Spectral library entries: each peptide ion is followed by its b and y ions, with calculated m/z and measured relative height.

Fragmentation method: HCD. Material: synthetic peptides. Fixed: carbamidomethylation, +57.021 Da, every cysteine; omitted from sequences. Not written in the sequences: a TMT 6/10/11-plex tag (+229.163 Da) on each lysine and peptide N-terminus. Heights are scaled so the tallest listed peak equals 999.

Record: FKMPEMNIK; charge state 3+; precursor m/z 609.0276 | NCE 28
367.752 [240] <b2++>
376.276 [709] <y1>
377.239 [160] <b1>
433.272 [999] <b3++>
480.773 [160] <y6++>
489.360 [380] <y2>
546.320 [949] <b5++>
611.840 [589] <b6++>
668.862 [599] <b7++>
724.922 [260] <y8++>
725.404 [529] <b8++>
734.443 [509] <y4>
960.539 [380] <y6>

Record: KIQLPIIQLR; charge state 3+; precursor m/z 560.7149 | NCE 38
175.119 [300] <y1>
288.203 [40] <y2>
294.218 [200] <b1++>
350.760 [180] <b2++>
370.245 [60] <y6++>
414.789 [999] <b3++>
416.262 [40] <y3>
471.331 [539] <b4++>
519.857 [100] <b5++>
529.346 [100] <y4>
576.399 [460] <b6++>
587.428 [40] <b1>
632.941 [150] <b7++>
642.430 [60] <y5>
696.971 [80] <b8++>
700.512 [20] <b2>
739.482 [480] <y6>
753.513 [20] <b9++>
828.571 [50] <b3>
852.567 [90] <y7>
941.655 [30] <b4>
980.625 [70] <y8>
1093.709 [60] <y9>

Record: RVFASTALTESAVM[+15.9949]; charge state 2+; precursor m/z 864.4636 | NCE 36
166.053 [999] <y1>
265.122 [611] <y2>
336.159 [55] <y3>
386.271 [111] <b1>
423.191 [33] <y4>
481.785 [500] <b7++>
538.327 [566] <b8++>
588.851 [444] <b9++>
653.372 [744] <b10++>
696.888 [599] <b11++>
732.406 [244] <b12++>
781.941 [67] <b13++>
891.525 [89] <b6>
962.562 [266] <b7>
1075.646 [178] <b8>
1176.694 [67] <b9>
1305.736 [78] <b10>
1392.768 [44] <b11>
1463.806 [33] <b12>

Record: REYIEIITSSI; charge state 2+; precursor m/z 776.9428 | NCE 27
132.102 [50] <y1>
219.134 [360] <y2>
306.166 [130] <y3>
386.271 [20] <b1>
407.214 [190] <y4>
460.756 [220] <b5++>
515.314 [70] <b2>
517.298 [470] <b6++>
520.298 [90] <y5>
573.840 [909] <b7++>
624.363 [999] <b8++>
633.382 [40] <y6>
667.880 [959] <b9++>
711.396 [949] <b10++>
762.424 [50] <y7>
791.461 [80] <b4>
920.504 [150] <b5>
1033.588 [230] <b6>
1146.672 [380] <b7>
1247.720 [170] <b8>
1334.752 [80] <b9>

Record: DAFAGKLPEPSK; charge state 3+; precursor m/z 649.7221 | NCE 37
280.684 [40] <y3++>
345.197 [270] <b1>
376.276 [160] <y1>
416.234 [170] <b2>
463.308 [70] <y2>
524.813 [689] <b6++>
560.361 [999] <y3>
563.303 [180] <b3>
581.355 [619] <b7++>
628.903 [30] <y7++>
629.882 [40] <b8++>
634.340 [130] <b4>
657.413 [100] <y8++>
689.403 [80] <y4>
691.361 [60] <b5>
692.932 [120] <y9++>
694.403 [460] <b9++>
742.929 [20] <b10++>
766.466 [80] <y10++>
786.456 [879] <y5>
801.985 [160] <y11++>
899.540 [150] <y6>
1048.619 [80] <b6>
1161.703 [60] <b7>
1313.819 [10] <y8>
1387.799 [40] <b9>

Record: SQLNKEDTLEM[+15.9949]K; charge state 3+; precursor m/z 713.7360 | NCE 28
579.848 [111] <b6++>
637.361 [999] <b7++>
687.885 [111] <b8++>
744.427 [111] <b9++>
808.948 [111] <b10++>
866.485 [111] <y5>

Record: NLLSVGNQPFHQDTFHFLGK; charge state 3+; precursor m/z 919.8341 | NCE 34
344.213 [400] <b1>
376.276 [400] <y1>
415.758 [200] <y5++>
433.297 [699] <y2>
457.297 [500] <b2>
546.381 [999] <y3>
570.381 [699] <b3>
657.413 [500] <b4>
693.450 [899] <y4>
718.896 [500] <b11++>
729.888 [699] <y10++>
756.482 [400] <b5>
782.925 [200] <b12++>
813.503 [200] <b6>
830.509 [699] <y5>
840.439 [500] <b13++>
851.949 [799] <y12++>
890.963 [200] <b14++>
927.546 [400] <b7>
964.497 [300] <b15++>
977.577 [300] <y6>
1001.510 [200] <y15++>
1033.026 [400] <b16++>
1055.605 [999] <b8>
1078.625 [400] <y7>
1094.561 [200] <y17++>
1106.561 [200] <b17++>
1151.103 [200] <y18++>
1193.652 [500] <y8>
1299.726 [200] <b10>
1321.710 [300] <y9>
1458.769 [100] <y10>